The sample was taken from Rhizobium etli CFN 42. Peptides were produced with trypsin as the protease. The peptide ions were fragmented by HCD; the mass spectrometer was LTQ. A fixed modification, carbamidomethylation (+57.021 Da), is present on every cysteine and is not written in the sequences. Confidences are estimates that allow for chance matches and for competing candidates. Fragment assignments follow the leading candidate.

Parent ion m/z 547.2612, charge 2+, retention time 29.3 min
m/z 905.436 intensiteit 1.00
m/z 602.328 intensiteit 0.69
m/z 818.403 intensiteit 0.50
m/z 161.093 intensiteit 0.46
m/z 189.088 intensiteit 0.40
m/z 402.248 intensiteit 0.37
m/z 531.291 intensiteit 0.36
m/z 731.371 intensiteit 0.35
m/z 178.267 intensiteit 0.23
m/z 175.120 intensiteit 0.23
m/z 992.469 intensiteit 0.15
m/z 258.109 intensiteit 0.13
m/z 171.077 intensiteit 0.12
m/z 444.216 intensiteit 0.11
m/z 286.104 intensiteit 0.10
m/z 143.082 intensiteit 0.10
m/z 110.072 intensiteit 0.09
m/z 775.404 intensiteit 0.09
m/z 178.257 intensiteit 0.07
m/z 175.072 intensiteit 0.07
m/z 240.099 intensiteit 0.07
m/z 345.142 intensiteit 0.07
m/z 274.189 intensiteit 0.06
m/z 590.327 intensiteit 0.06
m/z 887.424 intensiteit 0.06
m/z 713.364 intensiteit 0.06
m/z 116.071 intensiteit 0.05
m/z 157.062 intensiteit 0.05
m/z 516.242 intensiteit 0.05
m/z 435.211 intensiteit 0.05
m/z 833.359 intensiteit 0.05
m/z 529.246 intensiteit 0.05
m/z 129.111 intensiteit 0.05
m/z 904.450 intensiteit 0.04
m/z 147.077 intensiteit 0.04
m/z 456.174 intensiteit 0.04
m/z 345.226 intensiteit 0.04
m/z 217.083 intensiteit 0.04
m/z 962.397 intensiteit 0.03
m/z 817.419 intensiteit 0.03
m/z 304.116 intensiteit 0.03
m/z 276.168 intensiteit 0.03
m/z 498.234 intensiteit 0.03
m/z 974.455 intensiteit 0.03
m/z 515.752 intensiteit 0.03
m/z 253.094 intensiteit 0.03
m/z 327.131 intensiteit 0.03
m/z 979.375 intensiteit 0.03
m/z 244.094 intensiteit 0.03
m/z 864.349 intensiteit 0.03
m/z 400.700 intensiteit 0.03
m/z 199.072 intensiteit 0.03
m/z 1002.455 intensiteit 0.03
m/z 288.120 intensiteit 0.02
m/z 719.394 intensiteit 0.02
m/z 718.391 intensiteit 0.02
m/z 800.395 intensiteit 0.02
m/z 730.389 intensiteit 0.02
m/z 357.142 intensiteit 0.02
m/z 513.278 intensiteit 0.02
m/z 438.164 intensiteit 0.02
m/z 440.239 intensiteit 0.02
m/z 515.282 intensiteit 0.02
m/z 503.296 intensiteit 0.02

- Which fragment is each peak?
    175.120 y1+
  274.189 y2+
  345.226 y3+
  402.248 y4+
  531.291 y5+
  602.328 y6+
  731.371 y7+
  818.403 y8+
  905.436 y9+
  992.469 y10+
  189.088 b2+
  513.278 y5-H2O+
  713.364 y7-H2O+
  800.395 y8-H2O+
  400.700 y8-H2O++
  887.424 y9-H2O+
  444.216 y9-H2O++
  974.455 y10-H2O+
  171.077 b2-H2O+
  258.109 b3-H2O+
  345.142 b4-H2O+
  161.093 a2+
  147.077 int SS-CO
  157.062 int SS-H2O
  175.072 int SS
  199.072 int SQ[+0.9840]-H2O
  217.083 int SQ[+0.9840]
  286.104 int SSQ[+0.9840]-H2O
  288.120 int SQ[+0.9840]A
  304.116 int SSQ[+0.9840]

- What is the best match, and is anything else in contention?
  1. TSSSQ[+0.9840]AEGAVR	99%

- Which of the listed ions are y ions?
  y1, y2, y3, y4, y5, y6, y7, y8, y9 and y10.

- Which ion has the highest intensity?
  m/z 905.436 is assigned as y9+, that is, the last 9 residues (SSQAEGAVR), charge 1+.

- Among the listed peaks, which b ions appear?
  b2.